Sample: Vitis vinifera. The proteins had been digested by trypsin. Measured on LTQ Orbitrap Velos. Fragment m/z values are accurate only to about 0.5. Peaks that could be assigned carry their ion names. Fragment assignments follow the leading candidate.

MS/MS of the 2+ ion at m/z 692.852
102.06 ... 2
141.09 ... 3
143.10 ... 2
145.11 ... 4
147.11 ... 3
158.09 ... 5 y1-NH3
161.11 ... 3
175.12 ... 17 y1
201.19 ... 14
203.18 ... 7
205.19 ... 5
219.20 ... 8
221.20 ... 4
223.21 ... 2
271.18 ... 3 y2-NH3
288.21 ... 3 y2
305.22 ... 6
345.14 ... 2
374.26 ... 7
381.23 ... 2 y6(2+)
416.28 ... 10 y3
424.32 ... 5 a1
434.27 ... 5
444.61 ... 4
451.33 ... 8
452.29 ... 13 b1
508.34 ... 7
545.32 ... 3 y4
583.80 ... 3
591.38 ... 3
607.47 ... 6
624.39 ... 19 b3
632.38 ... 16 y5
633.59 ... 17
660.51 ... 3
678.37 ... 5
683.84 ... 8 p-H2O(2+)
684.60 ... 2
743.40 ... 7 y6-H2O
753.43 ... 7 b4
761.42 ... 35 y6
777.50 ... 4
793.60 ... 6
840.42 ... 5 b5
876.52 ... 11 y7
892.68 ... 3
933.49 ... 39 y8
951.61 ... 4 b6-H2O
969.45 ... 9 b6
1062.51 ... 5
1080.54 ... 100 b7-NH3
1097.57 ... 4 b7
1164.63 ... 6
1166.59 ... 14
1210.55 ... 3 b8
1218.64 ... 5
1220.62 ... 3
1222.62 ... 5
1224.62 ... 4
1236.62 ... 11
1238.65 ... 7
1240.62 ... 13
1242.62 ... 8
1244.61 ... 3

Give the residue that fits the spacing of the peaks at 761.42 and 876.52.
Observed 115.10, residue mass 115.03, matched to aspartate (D).

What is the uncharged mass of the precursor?
It is 1383.689 Da, since (m/z − 1.00728) × 2 gives that value.

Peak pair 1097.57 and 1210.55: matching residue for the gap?
Peak-to-peak difference 112.98; matches leucine or isoleucine (L/I), residue mass 113.08.

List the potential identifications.
(itraq8)-FGDESEQLR (confident)

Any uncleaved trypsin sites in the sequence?
Zero.

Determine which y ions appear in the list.
y1, y2, y3, y4, y5, y6, y7 and y8.

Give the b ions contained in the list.
b1, b3, b4, b5, b6, b7 and b8.